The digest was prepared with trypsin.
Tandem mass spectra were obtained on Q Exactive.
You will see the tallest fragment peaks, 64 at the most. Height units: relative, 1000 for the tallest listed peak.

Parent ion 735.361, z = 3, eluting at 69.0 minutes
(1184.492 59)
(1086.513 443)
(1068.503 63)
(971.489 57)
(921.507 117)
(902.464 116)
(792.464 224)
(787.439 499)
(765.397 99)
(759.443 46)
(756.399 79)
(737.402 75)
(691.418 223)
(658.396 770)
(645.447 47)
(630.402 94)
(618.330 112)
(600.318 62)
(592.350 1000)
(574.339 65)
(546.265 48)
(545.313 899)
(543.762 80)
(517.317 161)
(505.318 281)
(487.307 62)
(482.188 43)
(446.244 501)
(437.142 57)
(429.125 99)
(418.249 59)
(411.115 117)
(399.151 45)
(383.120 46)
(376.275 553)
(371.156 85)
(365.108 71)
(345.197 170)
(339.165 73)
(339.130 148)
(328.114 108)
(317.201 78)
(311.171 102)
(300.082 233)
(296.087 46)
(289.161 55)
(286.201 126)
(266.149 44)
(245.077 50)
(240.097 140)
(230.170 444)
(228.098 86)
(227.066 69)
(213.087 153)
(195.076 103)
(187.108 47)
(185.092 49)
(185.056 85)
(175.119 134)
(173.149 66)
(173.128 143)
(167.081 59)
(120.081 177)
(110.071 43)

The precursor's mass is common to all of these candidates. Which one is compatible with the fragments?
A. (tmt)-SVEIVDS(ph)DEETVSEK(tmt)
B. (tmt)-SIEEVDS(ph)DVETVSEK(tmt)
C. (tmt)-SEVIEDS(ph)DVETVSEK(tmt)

It is C, (tmt)-SEVIEDS(ph)DVETVSEK(tmt).

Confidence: near certain, 99%
Fragment matches:
mz,ion
187.11,VS internal
227.07,ED-H2O internal
230.17,intact tag
245.08,ED internal
317.20,b1
376.28,y1
418.25,a2
446.24,b2
487.31,y2-H2O
505.32,y2
517.32,a3
545.31,b3
574.34,y3-H2O
592.35,y3
630.40,a4
658.40,b4
691.42,y4
759.44,a5
787.44,b5
792.46,y5
902.46,b6
921.51,y6
971.49,b7-H3PO4
1086.51,b8-H3PO4
1184.49,b8